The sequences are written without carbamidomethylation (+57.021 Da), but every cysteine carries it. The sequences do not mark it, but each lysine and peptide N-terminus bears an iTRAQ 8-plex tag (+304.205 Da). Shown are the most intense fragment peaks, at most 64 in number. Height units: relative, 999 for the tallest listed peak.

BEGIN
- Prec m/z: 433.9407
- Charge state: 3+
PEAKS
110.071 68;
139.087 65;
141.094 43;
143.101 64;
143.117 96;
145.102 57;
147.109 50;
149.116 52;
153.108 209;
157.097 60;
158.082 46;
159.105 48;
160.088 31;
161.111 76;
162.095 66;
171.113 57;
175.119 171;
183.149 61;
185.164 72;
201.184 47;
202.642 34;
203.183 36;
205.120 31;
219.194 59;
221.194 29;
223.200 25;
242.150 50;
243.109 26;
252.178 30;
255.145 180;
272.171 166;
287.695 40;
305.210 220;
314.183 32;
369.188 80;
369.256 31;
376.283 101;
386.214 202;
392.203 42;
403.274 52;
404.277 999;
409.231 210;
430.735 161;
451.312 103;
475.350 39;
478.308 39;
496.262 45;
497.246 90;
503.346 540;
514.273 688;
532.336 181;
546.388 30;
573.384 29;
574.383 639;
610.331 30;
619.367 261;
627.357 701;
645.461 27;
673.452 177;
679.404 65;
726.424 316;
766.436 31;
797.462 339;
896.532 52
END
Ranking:
* VVAVIQNPR | 0.99
PTMs: only the fixed ones | Theoretical neutral mass: 1298.7977 Da | Matched intensity: 70% | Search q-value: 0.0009 | Precursor neutral mass: 1298.800 Da | Order not fixed by the main ion series: none
Assigned peaks:
| m/z | ion |
|---|---|
| 175.12 | y1 |
| 272.17 | y2 |
| 386.21 | y3 |
| 514.27 | y4 |
| 627.36 | y5 |
| 314.18 | y5^2+ |
| 726.42 | y6 |
| 797.46 | y7 |
| 896.53 | y8 |
| 404.28 | b1 |
| 503.35 | b2 |
| 574.38 | b3 |
| 673.45 | b4 |
| 255.15 | y2-NH3 |
| 369.19 | y3-NH3 |
| 496.26 | y4-H2O |
| 497.25 | y4-NH3 |
| 610.33 | y5-NH3 |
| 376.28 | a1 |
| 475.35 | a2 |
| 546.39 | a3 |
| 645.46 | a4 |
| 143.12 | int. VA-CO |
| 171.11 | int. VA |
| 242.15 | int. IQ |
| 243.11 | int. QN |
| 305.21 | tag ion |

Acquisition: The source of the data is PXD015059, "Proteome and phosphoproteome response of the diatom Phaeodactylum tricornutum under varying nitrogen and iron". Sample organism: Phaeodactylum tricornutum. Experimental condition: material: cells. Digestion of the proteins employed trypsin. Analysis was carried out on LTQ Orbitrap Velos.